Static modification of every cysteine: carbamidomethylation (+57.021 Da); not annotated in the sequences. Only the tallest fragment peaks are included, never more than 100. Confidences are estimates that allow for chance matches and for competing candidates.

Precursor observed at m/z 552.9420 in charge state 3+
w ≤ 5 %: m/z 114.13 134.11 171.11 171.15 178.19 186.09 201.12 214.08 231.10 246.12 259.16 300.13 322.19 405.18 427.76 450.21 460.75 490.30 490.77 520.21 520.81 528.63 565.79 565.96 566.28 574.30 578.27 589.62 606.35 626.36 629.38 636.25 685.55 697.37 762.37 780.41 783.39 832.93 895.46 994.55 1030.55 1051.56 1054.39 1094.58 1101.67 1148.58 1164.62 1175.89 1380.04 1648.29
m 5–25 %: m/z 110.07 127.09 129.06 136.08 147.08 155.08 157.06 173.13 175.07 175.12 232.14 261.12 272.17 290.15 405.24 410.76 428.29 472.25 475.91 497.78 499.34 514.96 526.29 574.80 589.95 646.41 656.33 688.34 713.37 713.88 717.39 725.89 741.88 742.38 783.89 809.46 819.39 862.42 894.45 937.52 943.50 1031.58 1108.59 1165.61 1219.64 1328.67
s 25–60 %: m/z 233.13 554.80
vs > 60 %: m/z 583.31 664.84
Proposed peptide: SSGPYGGGGQYFAK[Dimethyl]PR
P(correct): 0.90
Alternative assignments: n/a
Modifications: dimethylation on K14 | Theoretical neutral mass: 1655.8056 Da | Precursor error: -0.9 ppm | Intensity explained: 65% | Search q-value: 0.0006
What each peak is: 583.31 y11 2+, 664.84 y12 2+, 554.80 y10 2+, 233.13 int(PY-CO), 272.17 y2, 155.08 int(GP), 175.12 y1, 136.08 Y immonium, 646.41 y5, 809.46 y6, 1165.61 y11, 127.09 int(GP-CO), 499.34 y4, 526.29 y9 2+, 497.78 y8 2+, 574.80 y11-NH3 2+, 157.06 b2-H2O, 1108.59 y10, 147.08 a2, 1328.67 y12, 656.33 y12-NH3 2+, 261.12 int(PY), 713.37 y13 2+, 175.07 b2, 742.38 y14 2+ isotope, 405.24 y6 2+, 428.29 y3, 741.88 y14 2+, 937.52 y7, 475.91 y13 3+, 214.08 b3-H2O, 994.55 y8, 460.75 y7-NH3 2+, 1051.56 y9, 300.13 int(GGGQ), 1148.58 y11-NH3, 629.38 y5-NH3, 186.09 int(GQ), 405.18 int(SGPY)

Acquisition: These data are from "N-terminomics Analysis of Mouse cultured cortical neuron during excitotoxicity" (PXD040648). Sample source (organism): Mus musculus. Experimental condition: strain: C57BL/6; material: primary cortical neurons (embryonic, 7 days in vitro); medium: neurobasal medium with B27; extract: N-terminal peptide enrichment (TAILS); fraction: fraction 2. The peptides come from proteins digested with trypsin. MS instrument: LTQ Orbitrap | fragmentation: HCD.